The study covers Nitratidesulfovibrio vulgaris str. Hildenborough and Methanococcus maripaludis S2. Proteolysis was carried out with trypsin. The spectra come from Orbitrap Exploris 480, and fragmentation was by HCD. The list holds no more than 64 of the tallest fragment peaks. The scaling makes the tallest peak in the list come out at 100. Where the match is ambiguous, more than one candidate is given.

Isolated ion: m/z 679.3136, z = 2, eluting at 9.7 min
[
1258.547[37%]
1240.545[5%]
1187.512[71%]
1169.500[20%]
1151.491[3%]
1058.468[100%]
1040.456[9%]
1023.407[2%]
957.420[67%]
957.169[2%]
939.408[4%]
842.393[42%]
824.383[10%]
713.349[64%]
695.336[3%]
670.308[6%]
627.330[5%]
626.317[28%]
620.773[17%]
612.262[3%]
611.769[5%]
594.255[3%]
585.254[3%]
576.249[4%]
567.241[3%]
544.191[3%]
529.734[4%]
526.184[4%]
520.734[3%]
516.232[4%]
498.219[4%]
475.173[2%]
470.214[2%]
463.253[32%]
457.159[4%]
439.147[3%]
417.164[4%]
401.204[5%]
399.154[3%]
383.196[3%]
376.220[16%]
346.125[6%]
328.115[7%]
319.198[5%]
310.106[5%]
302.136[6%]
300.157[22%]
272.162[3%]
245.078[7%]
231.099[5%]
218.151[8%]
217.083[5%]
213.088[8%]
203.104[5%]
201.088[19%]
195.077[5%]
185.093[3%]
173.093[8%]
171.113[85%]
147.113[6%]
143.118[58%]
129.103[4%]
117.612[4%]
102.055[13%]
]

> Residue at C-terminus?
K = lysine.

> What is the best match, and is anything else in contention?
VAETDESYSGTAK
Assignment confidence: almost certain, 99%

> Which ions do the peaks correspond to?
imm(E) 102.06; y1-H2O+ 129.10; a2+ 143.12; y1+ 147.11; b2+ 171.11; TA internal 173.09; AE internal 201.09; ET-CO internal 203.10; ET-H2O internal 213.09; TD internal 217.08; y2+ 218.15; ET internal 231.10; DE internal 245.08; a3+ 272.16; b3+ 300.16; AET internal 302.14; y3+ 319.20; ETD-H2O internal 328.12; ETD internal 346.13; y4+ 376.22; b4-H2O+ 383.20; b4+ 401.20; AETD internal 417.16; y5+ 463.25; ETDE internal 475.17; b5-H2O+ 498.22; b5+ 516.23; y10-H2O++ 520.73; y10++ 529.73; y11-H2O++ 585.25; y11++ 594.26; y12-H2O++ 620.77; y6+ 626.32; prec-H2O++ 670.31; y7-H2O+ 695.34; y7+ 713.35; y8-H2O+ 824.38; y8+ 842.39; y9-H2O+ 939.41; y9+ 957.42; y10-H2O+ 1040.46; y10+ 1058.47; y11-H2O+ 1169.50; y11+ 1187.51; y12-H2O+ 1240.55; y12+ 1258.55

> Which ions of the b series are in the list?
b2, b3, b4 and b5.

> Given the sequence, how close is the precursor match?
Referenced to the computed m/z of 679.3095, the error is +6.0 ppm.

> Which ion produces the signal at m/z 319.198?
Ion y3+ is the peak at m/z 319.198: the last 3 residues (TAK), charge 1+.